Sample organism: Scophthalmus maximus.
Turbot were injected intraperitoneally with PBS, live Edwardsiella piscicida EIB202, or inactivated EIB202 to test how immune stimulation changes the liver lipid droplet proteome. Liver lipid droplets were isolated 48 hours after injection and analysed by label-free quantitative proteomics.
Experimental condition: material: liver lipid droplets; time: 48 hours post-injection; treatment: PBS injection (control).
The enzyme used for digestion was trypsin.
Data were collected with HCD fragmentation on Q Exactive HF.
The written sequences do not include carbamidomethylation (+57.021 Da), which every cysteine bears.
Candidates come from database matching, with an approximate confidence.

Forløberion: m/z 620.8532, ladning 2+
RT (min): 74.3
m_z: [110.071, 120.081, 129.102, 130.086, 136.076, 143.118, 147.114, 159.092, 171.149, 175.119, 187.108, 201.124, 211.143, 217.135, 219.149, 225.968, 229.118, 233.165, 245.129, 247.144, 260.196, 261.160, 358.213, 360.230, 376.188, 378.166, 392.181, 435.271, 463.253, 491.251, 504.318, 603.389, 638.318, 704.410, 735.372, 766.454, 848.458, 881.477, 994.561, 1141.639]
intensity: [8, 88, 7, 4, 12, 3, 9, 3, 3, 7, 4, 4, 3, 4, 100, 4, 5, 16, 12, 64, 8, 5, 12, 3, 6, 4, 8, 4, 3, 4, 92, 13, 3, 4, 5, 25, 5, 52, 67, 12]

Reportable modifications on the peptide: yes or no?
None to report.

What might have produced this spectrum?
  VFLDYVPFIK, 0.99

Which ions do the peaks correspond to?
a(2) at 219.15 | y(4) at 504.32 | Imm-F at 120.08 | y(8) at 994.56 | b(2) at 247.14 | y(7) at 881.48 | y(6) at 766.45 | FL-CO internal at 233.17 | y(5) at 603.39 | Imm-Y at 136.08 | PF internal at 245.13 | PFI internal at 358.21 | y(9) at 1141.64 | y(1) at 147.11 | LDY internal at 392.18 | y(2) at 260.20 | y(1)-H2O at 129.10 | FLD internal at 376.19 | LD internal at 229.12 | FL internal at 261.16 | DYV internal at 378.17 | LDYV internal at 491.25 | LD-CO internal at 201.12 | y(1)-NH3 at 130.09 | PF-CO internal at 217.14 | b(3) at 360.23 | b(5) at 638.32

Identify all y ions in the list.
y1, y2, y4, y5, y6, y7, y8 and y9.

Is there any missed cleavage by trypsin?
No site was missed.

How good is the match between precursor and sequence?
The deviation from the calculated m/z of 620.8524 is +1.2 ppm.